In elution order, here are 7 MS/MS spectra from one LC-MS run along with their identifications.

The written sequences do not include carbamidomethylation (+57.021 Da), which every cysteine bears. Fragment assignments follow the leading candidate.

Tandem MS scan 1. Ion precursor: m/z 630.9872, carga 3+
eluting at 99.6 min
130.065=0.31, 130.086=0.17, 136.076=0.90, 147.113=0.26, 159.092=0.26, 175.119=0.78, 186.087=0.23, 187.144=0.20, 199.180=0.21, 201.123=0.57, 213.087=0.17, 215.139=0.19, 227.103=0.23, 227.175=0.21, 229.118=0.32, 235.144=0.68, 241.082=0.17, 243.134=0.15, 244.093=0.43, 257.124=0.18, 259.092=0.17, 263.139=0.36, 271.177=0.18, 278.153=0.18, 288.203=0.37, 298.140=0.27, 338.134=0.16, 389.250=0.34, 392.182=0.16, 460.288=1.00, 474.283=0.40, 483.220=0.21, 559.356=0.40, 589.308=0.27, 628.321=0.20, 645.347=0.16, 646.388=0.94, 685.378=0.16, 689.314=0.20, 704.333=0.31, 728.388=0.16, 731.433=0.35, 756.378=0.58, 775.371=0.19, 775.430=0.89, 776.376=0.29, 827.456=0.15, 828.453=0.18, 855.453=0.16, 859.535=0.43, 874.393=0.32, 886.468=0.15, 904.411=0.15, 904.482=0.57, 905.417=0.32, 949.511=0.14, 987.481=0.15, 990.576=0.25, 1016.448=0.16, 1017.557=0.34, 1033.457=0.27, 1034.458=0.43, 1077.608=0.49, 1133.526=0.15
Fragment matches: 175.119 is y1 +R | 288.203 is y2 +L | 389.250 is y3 +T | 460.288 is y4 +A | 559.356 is y5 +V | 646.388 is y6 +S | 775.430 is y7 +E | 1017.557 is y9 +LE | 263.139 is b2 +YV | 392.182 is b3 +E | 689.314 is b6 +PEA | 874.393 is b8 +GQ | 987.481 is b9 +L | 271.177 is y2-NH3 | 886.468 is y8-H2O | 235.144 is a2 | 186.087 is int(GQ) | 187.144 is int(TL-CO) | 201.123 is int(VE-CO) | 215.139 is int(TL) | 227.103 is int(EP) | 229.118 is int(VE) | 241.082 is int(EE-H2O) | 243.134 is int(LE) | 257.124 is int(AGQ) | 259.092 is int(EE) | 298.140 is int(PEA) | 483.220 is int(PEAGQ) | 136.076 is Imm-Y
Candidate peptides:
#1 YVEPEAGQLEESVATLR, probability 99%
Calculated mass: 1889.9371 Da
Cleavages seen: 12 of 16

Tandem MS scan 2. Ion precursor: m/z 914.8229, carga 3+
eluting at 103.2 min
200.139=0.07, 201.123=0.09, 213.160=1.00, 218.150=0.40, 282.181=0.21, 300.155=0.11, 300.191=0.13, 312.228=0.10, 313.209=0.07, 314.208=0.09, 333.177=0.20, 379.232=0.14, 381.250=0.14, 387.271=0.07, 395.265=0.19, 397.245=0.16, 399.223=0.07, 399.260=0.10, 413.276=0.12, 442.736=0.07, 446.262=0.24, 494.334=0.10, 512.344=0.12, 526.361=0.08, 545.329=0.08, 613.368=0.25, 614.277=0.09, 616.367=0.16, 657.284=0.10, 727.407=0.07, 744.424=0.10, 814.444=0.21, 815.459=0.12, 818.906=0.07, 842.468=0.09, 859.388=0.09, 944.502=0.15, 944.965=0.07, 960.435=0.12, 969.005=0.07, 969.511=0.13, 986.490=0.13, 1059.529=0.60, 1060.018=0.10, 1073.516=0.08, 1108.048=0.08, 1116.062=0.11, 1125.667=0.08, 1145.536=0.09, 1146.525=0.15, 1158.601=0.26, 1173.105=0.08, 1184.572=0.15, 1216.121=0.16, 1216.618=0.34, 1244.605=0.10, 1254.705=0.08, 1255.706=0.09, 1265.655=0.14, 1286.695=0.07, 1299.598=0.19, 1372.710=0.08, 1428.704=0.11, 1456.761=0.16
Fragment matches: 218.150 is y2 +AK | 333.177 is y3 +D | 446.262 is y4 +L | 545.329 is y5 +V | 616.367 is y6 +A | 744.424 is y7 +Q | 815.459 is y8 +A | 944.502 is y9 +E | 1059.529 is y10 +D | 1158.601 is y11 +V | 1286.695 is y12 +K | 944.965 is y17 2+ | 1116.062 is y21 2+ | 1216.121 is y23 2+ +SL | 1265.655 is y24 2+ +V | 213.160 is b2 +VL | 312.228 is b3 +V | 399.260 is b4 +S | 512.344 is b5 +L | 1125.667 is b11 | 1254.705 is b12 +E | 1456.761 is b14 +SD | 842.468 is b16 2+ +KV | 200.139 is y2-H2O | 201.123 is y2-NH3 | 381.250 is b4-H2O | 494.334 is b5-H2O | 282.181 is int(LVS-H2O) | 300.155 is int(LDA) | 300.191 is int(LVS) | 314.208 is int(SLL) | 399.223 is int(AVLD) | 413.276 is int(LVSL) | 1216.618 is y23 2+ isotope | 1255.706 is b12 isotope
Candidate peptides:
#1 VLVSLLTAGRDESDKVDEAQAVLDAK, probability 99%
Calculated mass: 2741.4447 Da
Cleavages seen: 18 of 25

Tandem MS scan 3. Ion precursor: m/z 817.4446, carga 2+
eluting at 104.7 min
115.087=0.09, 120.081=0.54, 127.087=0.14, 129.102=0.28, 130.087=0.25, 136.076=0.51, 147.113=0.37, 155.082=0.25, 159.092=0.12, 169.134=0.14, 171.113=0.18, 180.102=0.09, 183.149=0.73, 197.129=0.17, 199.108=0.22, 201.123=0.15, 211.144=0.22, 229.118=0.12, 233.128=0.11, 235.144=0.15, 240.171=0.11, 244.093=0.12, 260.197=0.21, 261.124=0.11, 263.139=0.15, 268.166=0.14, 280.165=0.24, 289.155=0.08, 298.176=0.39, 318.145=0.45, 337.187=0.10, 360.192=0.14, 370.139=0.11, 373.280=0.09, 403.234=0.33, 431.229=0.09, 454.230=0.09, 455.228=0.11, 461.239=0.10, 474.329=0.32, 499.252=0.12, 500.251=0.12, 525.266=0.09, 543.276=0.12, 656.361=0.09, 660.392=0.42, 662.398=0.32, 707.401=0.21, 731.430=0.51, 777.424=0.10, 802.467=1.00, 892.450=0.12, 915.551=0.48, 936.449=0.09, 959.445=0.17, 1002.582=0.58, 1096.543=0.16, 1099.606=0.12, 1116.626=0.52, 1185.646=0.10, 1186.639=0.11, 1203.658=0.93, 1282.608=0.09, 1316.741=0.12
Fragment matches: 147.113 is y1 +K | 260.197 is y2 +I | 373.280 is y3 +L | 474.329 is y4 +T | 660.392 is y6 +GE | 731.430 is y7 +A | 802.467 is y8 +A | 915.551 is y9 +I | 1002.582 is y10 +S | 1116.626 is y11 +N | 1203.658 is y12 +S | 1316.741 is y13 +L | 707.401 is y14 2+ +P | 318.145 is b3 +YGP | 431.229 is b4 +L | 129.102 is y1-H2O | 130.087 is y1-NH3 | 1099.606 is y11-NH3 | 1185.646 is y12-H2O | 1186.639 is y12-NH3 | 500.251 is b5-H2O | 403.234 is a4 | 127.087 is int(GP-CO) | 155.082 is int(GP) | 183.149 is int(PL-CO) | 201.123 is int(LS) | 211.144 is int(PL) | 268.166 is int(GPL) | 280.165 is int(PLS-H2O) | 298.176 is int(PLS) | 499.252 is int(PLSNS) | 136.076 is Imm-Y
Candidate peptides:
#1 YGPLSNSIAAGETLIK, probability 99%
Calculated mass: 1632.8723 Da
Cleavages seen: 13 of 15

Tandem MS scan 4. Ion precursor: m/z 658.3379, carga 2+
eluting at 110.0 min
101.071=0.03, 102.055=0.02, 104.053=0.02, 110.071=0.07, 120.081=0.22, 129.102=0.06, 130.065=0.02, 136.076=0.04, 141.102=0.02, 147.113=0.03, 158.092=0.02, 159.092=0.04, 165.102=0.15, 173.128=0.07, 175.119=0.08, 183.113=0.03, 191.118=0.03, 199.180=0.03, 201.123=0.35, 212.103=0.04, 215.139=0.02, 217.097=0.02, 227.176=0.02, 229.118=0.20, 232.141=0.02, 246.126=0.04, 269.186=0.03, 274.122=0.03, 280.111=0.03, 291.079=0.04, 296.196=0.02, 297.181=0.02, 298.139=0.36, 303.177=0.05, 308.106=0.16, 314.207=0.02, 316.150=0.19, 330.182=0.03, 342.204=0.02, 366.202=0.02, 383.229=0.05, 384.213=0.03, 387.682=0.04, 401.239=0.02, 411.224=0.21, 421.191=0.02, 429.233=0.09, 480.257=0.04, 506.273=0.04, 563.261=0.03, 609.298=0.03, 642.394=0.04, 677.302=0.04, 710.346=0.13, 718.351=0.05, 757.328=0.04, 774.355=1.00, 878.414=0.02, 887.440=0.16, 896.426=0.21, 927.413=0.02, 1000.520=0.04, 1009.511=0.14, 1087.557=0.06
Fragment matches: 175.119 is y1 +R | 232.141 is y2 +G | 303.177 is y3 +A | 563.261 is y5 +ME | 677.302 is y6 +N | 774.355 is y7 +P | 387.682 is y7 2+ | 887.440 is y8 +L | 1000.520 is y9 +L | 1087.557 is y10 +S | 229.118 is b2 +DL | 316.150 is b3 +S | 429.233 is b4 +L | 158.092 is y1-NH3 | 757.328 is y7-NH3 | 298.139 is b3-H2O | 411.224 is b4-H2O | 201.123 is a2 | 401.239 is a4 | 199.180 is int(LL-CO) | 212.103 is int(PN) | 227.176 is int(LL) | 296.196 is int(LSL-H2O) | 314.207 is int(LSL) | 102.055 is Imm-E | 104.053 is Imm-M
Candidate peptides:
#1 DLSLLPNMEAGR, probability 99%
Calculated mass: 1314.6602 Da
Cleavages seen: 9 of 11
Likely also present: FCIWTESAFR (2+), giving 308.106 is b2 | 421.191 is b3 | 480.257 is y4 | 609.298 is y5 | 710.346 is y6 | 896.426 is y7 | 1009.511 is y8

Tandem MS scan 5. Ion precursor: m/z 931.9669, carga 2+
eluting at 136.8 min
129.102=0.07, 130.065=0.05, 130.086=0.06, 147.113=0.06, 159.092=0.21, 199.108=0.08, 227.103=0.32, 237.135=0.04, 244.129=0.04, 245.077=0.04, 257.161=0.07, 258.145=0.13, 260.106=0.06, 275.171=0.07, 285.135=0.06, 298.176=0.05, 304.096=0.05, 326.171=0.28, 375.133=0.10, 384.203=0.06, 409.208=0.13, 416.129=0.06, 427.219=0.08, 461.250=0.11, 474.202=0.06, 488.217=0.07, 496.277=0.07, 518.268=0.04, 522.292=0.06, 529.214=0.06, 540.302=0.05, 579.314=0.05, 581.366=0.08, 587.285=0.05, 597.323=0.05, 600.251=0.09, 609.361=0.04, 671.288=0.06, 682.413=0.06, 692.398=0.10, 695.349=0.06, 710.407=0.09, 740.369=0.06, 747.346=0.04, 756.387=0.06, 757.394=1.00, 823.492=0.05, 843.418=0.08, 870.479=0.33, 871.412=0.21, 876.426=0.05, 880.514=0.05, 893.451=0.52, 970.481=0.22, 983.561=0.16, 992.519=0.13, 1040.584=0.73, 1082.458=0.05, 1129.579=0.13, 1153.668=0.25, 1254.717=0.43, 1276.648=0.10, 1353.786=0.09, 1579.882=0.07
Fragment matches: 147.113 is y1 +K | 275.171 is y2 +Q | 461.250 is y3 +W | 695.349 is y5 +SF | 893.451 is y7 +PT | 992.519 is y8 +V | 1129.579 is y9 +H | 1276.648 is y10 +F | 474.202 is b5 | 587.285 is b6 +L | 871.412 is b8 +FH | 970.481 is b9 +V | 129.102 is y1-H2O | 130.086 is y1-NH3 | 257.161 is y2-H2O | 258.145 is y2-NH3 | 876.426 is y7-NH3 | 843.418 is a8 | 260.106 is int(MGA) | 298.176 is int(VPT) | 304.096 is int(DMG) | 375.133 is int(DMGA) | 384.203 is int(FHV) | 747.346 is int(PTSFWQ) | 159.092 is Imm-W
Candidate peptides:
#1 VDMGALFHVPTSFWQK, probability 99%
Calculated mass: 1861.9185 Da
Cleavages seen: 9 of 15
Likely also present: LGLPEVTLGLLPAAGGTQR (2+), giving 518.268 is y5 | 609.361 is b6 | 710.407 is b7 | 757.394 is y8 | 823.492 is b8 | 870.479 is y9 | 880.514 is b9 | 983.561 is y10 | 1040.584 is y11 | 1153.668 is y12 | 1254.717 is y13 | 1353.786 is y14 | 1579.882 is y16

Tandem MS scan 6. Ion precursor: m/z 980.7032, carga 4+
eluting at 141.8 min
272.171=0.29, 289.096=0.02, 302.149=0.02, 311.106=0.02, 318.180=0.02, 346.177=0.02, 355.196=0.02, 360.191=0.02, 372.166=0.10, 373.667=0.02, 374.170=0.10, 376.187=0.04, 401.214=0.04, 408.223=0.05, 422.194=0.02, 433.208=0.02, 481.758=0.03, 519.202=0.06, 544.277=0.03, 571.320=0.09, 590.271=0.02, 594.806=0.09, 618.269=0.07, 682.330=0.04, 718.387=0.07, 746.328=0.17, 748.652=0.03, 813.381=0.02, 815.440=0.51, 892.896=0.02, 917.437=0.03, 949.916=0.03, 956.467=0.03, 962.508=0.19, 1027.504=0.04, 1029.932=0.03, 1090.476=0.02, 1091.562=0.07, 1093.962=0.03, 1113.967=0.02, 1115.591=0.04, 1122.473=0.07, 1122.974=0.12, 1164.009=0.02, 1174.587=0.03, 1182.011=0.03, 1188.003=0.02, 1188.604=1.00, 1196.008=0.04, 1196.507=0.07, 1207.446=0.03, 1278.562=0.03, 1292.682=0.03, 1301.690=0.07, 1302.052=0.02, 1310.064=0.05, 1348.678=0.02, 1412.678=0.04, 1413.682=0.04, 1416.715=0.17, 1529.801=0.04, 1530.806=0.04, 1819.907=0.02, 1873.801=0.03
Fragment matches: 272.171 is y2 +PR | 401.214 is y3 +E | 571.320 is y5 +GL | 718.387 is y6 +F | 815.440 is y7 +P | 408.223 is y7 2+ | 962.508 is y8 +F | 481.758 is y8 2+ | 1188.604 is y10 +PE | 594.806 is y10 2+ | 1301.690 is y11 +L | 1416.715 is y12 +D | 1529.801 is y13 +I | 372.166 is b3 +AHY | 519.202 is b4 +M(ox) | 618.269 is b5 +V | 746.328 is b6 +Q | 373.667 is b6 2+ | 422.194 is b7 2+ +P | 956.467 is b8 +L | 1027.504 is b9 +A | 1412.678 is b12 +FHT | 892.896 is b15 2+ +PDC | 949.916 is b16 2+ +N | 1029.932 is b17 2+ +C | 1093.962 is b18 2+ +Q | 1122.473 is b19 2+ +G | 748.652 is b19 3+ | 1196.008 is b20 2+ +F | 1310.064 is b22 2+ +ID | 682.330 is b6-CH4SO | 1348.678 is b12-CH4SO | 1113.967 is b19-NH3 2+ | 590.271 is a5 | 289.096 is int(CQ) | 302.149 is int(PFG) | 311.106 is int(YM(ox)) | 318.180 is int(GFI) | 374.170 is int(PEF) | 376.187 is int(FID) | 433.208 is int(GFID) | 544.277 is int(PFGLE) | 1122.974 is b19 2+ isotope | 1196.507 is b20 2+ isotope | 1413.682 is b12 isotope | 1530.806 is y13 isotope
Candidate peptides:
#1 AHYM(ox)VQPLAFHTPDCNCQGFIDLPEFPFGLEPR, probability 99%
Calculated mass: 3918.7957 Da
Cleavages seen: 23 of 32

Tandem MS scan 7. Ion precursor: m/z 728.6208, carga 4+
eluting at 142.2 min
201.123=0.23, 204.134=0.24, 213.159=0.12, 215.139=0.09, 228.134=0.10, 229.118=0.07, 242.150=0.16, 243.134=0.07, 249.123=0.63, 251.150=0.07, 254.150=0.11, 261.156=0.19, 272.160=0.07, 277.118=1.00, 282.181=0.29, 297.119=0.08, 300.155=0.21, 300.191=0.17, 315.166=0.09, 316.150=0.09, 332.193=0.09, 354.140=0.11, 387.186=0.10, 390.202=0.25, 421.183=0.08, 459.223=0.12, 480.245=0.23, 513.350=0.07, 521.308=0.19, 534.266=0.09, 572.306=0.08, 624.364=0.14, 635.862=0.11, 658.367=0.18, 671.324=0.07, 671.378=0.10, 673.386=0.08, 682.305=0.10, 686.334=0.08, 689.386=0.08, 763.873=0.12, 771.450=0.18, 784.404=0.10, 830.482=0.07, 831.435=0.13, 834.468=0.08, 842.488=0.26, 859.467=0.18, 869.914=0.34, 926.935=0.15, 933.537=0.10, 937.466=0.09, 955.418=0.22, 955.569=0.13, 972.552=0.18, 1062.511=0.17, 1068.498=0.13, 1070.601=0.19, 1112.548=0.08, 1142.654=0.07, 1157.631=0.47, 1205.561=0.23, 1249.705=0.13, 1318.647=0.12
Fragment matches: 204.134 is y2 +GK | 480.245 is y4 +FE | 682.305 is y6 +SD | 955.418 is y8 +CL | 1068.498 is y9 +I | 1205.561 is y10 +H | 1318.647 is y11 +L | 763.873 is y13 2+ +AH | 869.914 is y15 2+ +PD | 926.935 is y16 2+ +N | 1062.511 is y19 2+ +GTL | 277.118 is b2 +FE | 390.202 is b3 +I | 689.386 is b6 +VSL | 315.166 is y3-H2O | 316.150 is y3-NH3 | 671.378 is b6-H2O | 249.123 is a2 | 201.123 is int(SL) | 213.159 is int(IV) | 215.139 is int(TL) | 228.134 is int(LN) | 243.134 is int(EI) | 251.150 is int(HL) | 254.150 is int(GTL-H2O) | 272.160 is int(GTL) | 282.181 is int(IVS-H2O) | 300.191 is int(IVS) | 421.183 is int(PDAH) | 534.266 is int(PDAHL) | 671.324 is int(PDAHLH)
Candidate peptides:
#1 FEIVSLVGTLNPDAHLHICLSDFEGK, probability 99%
Calculated mass: 2910.4586 Da
Cleavages seen: 14 of 25

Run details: The sample derives from Dicentrarchus labrax. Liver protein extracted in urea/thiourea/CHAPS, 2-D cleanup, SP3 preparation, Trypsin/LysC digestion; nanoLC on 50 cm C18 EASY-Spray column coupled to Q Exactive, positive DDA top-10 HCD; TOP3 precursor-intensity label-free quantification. Sample conditions: material: liver; time: 85 days of feeding. Cleavage enzyme: trypsin. Note that the instrument was Q Exactive.